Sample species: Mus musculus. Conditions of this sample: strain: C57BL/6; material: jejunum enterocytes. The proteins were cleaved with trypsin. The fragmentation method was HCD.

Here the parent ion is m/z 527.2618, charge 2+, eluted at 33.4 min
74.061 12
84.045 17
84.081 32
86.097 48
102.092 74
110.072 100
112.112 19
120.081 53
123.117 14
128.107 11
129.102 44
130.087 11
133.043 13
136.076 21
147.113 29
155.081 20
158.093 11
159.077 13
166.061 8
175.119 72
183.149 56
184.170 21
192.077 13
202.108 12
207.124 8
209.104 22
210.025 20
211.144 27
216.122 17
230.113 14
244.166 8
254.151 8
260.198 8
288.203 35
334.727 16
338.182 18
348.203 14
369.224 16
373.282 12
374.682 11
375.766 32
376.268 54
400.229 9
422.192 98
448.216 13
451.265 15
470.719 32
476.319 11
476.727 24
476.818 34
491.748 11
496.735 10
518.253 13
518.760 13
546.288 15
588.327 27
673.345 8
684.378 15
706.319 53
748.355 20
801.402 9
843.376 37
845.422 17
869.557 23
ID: (+26.02)-LAHC(+57.02)EELR [possible, 55%]
Annotated peaks: 84.05 E-H2O immonium, 86.10 L/I immonium, 110.07 H immonium, 112.11 a1, 133.04 C(cam) immonium, 158.09 y1-NH3, 175.12 y1, 183.15 a2, 211.14 b2, 288.20 y2, 348.20 b3, 422.19 y6^2+, 518.25 prec-H2O^2+, 546.29 y4, 706.32 y5, 843.38 y6